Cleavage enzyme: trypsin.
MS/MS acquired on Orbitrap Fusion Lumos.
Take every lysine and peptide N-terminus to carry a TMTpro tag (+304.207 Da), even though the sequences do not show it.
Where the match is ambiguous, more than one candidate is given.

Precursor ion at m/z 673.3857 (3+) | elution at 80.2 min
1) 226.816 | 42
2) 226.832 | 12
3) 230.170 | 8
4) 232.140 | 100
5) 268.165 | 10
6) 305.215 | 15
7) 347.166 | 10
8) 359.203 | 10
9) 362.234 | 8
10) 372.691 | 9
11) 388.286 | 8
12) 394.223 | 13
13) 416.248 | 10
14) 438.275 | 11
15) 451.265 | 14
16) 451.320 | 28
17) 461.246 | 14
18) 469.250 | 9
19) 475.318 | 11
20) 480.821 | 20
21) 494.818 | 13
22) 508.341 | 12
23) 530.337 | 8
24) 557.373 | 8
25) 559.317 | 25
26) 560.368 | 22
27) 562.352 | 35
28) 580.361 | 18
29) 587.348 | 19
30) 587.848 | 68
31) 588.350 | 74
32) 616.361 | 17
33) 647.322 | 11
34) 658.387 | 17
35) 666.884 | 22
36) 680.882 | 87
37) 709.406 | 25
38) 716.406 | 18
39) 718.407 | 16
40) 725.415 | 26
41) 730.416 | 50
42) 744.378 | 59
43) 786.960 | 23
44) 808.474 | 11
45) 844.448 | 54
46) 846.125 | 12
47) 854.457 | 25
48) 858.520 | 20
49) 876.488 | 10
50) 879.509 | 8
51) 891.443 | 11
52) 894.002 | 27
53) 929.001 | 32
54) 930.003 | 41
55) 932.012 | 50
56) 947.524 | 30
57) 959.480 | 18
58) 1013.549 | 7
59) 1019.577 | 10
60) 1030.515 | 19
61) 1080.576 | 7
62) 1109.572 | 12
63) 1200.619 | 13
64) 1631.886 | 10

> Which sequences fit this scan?
#1 RLIMGLADGEVLVDGR (confidence 99%)

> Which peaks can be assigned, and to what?
232.140 -> y2; 347.166 -> y3; 559.317 -> y5; 658.387 -> y6; 844.448 -> y8; 959.480 -> y9; 1030.515 -> y10; 1200.619 -> y12; 438.275 -> b5(2+); 494.818 -> b6(2+); 530.337 -> b7(2+); 587.848 -> b8(2+); 616.361 -> b9(2+); 680.882 -> b10(2+); 730.416 -> b11(2+); 786.960 -> b12(2+); 894.002 -> b14(2+); 557.373 -> b2-17; 858.520 -> b5-17; 305.215 -> intact tag; 588.350 -> b8(2+) M+1
Probable co-eluting peptide: GISYETATFPWAASGR, 3+, precursor 673.35. Ions: 461.246 -> y5; 475.318 -> b2; 562.352 -> b3; 647.322 -> y6; 725.415 -> b4; 744.378 -> y7; 854.457 -> b5; 891.443 -> y8